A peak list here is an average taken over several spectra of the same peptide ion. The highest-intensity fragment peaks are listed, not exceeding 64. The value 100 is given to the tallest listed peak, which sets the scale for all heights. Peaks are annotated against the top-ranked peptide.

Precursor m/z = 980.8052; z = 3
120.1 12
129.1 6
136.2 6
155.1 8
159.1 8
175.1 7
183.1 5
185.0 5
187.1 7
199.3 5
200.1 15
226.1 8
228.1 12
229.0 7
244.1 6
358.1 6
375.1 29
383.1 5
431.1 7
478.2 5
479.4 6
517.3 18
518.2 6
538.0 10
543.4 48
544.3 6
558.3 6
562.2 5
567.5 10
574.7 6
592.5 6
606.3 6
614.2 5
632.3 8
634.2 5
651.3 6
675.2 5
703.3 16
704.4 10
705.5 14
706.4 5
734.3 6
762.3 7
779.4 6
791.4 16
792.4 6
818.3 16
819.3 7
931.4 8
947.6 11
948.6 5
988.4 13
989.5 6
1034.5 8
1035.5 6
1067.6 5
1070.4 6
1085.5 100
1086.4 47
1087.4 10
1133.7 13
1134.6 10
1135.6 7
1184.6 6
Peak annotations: 175.1 [y1 +R] | 517.3 [y5] | 632.3 [y6 +D] | 703.3 [y7 +A] | 818.3 [y8 +D] | 931.4 [y9 +L] | 988.4 [y10 +G] | 1085.5 [y11 +P] | 543.4 [y11^2] | 228.1 [b2 +NL] | 651.3 [b5 +FYL] | 779.4 [b7 +GA] | 1070.4 [b9 +YQ] | 614.2 [y6-18] | 762.3 [b7-17] | 200.1 [a2] | 375.1 [y3 or b3] | 120.1 [imm F] | 518.2 [y5+i] | 819.3 [y8+i] | 989.5 [y10+i] | 1086.4 [y11+i]
Suggested sequence: NLFYLGAYQAAIN[Deamidated]NSDVPGLDADAAAER (low, 50%); else NLFYLGAYQAAINN[Deamidated]SDVPGLDADAAAER (low, 40%); else NLFYLGAYQ[Deamidated]AAINNSDVPGLDADAAAER (very low, 10%)

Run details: The specimen is from Zea mays. Fragmentation method: HCD. The fragment scans are low resolution (about ±0.5 m/z).